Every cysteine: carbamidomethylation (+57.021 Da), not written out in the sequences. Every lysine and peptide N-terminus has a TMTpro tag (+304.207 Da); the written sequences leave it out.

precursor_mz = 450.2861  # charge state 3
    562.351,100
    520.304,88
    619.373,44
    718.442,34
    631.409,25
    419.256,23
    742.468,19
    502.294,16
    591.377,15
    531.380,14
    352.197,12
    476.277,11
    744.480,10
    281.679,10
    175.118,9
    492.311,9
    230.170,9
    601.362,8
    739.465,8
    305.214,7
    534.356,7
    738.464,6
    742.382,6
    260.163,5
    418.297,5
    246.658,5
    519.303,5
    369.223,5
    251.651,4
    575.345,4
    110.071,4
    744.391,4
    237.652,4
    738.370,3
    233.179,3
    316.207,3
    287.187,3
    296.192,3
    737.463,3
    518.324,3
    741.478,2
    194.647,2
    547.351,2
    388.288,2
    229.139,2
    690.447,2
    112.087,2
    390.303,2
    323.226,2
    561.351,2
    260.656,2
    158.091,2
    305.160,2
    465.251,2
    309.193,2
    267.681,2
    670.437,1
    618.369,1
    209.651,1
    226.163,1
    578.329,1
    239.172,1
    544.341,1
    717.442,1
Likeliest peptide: NTVVPT(-h2o)K
Estimated probability: 90%
Not ruled out: none found
Elemental formula: C49[13C]14H107N11[15N]4O16; Calculated monoisotopic mass: 1347.8371 Da; Precursor mass error: -0.5 ppm; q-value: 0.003; Precursor neutral mass: 1347.836 Da; Residues the ladder does not order: none
Assigned peaks:
520.304 → b2
619.373 → b3
718.442 → b4
631.409 → y3
419.256 → b1
502.294 → b2-H2O
591.377 → a3
492.311 → a2
601.362 → b3-H2O
305.214 → intact tag
534.356 → y2
316.207 → y3^2+
690.447 → a4
267.681 → y2^2+
226.163 → y1^2+

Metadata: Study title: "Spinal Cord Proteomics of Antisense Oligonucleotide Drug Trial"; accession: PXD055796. The sample was prepared from Homo sapiens. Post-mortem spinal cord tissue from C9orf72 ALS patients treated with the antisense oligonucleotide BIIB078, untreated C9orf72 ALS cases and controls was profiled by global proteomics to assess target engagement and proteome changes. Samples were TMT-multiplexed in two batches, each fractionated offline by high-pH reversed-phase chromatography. Sample details: run type: fraction series; material: spinal cord tissue; extract: high-pH reversed-phase peptide fraction; fraction: 06. Protein cleavage by trypsin. Spectra from Orbitrap Astral, fragmentation method HCD.